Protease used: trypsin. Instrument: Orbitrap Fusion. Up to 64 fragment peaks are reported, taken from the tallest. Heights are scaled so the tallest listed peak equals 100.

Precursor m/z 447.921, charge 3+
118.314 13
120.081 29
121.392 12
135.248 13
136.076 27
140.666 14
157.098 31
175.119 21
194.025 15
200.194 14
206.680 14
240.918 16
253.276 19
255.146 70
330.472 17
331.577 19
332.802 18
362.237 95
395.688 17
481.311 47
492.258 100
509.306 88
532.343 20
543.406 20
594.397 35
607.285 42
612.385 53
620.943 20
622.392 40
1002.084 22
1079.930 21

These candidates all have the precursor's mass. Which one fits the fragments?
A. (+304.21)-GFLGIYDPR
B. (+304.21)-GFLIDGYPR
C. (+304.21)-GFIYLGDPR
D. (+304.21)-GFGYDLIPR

The answer is B. Ion matches (b and y): 4 for A, 6 for B, 4 for C and 3 for D.

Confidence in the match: 99%
Fragment assignments: 175.119 [y1], 492.258 [y4], 607.285 [y5], 362.237 [b1], 509.306 [b2], 622.392 [b3], 255.146 [y2-NH3], 481.311 [a2], 594.397 [a3], 120.081 [immonium F], 136.076 [immonium Y]